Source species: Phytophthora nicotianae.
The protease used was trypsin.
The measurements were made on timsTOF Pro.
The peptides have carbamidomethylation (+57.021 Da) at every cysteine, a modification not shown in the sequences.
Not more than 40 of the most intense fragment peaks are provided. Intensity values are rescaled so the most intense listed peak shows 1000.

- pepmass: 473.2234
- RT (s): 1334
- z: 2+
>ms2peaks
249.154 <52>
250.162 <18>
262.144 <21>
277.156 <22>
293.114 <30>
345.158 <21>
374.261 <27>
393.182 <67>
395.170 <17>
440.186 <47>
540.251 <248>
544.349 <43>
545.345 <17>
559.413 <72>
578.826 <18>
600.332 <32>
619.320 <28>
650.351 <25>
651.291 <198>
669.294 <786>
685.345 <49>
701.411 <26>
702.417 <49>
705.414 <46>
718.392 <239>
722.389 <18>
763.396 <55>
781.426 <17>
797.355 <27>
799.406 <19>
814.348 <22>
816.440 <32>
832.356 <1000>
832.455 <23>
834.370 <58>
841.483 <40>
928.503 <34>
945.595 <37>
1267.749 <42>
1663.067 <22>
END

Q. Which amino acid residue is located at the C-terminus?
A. K, that is, lysine.

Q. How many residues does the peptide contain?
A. The peptide is 7 residues long.

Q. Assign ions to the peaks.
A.
- 262.144: y2
- 277.156: b2
- 293.114: internal-YE
- 393.182: y3
- 440.186: internal-YEF
- 540.251: y4
- 669.294: y5
- 814.348: y6-H2O
- 832.356: y6

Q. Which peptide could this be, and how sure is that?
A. LYEFMDK, very strong

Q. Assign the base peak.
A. mz=832.356; ion=y6; description=the last 6 residues (YEFMDK), charge 1+

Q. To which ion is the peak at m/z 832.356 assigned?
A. m/z: 832.356 | Ion: y6 | Description: the last 6 residues (YEFMDK), charge 1+

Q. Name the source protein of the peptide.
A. Nuclear pore complex protein Nup54 (AM587_10008548, A0A0W8CL64), residues 439 to 445 (other genes whose proteins hold it: 4).

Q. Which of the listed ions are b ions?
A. b2.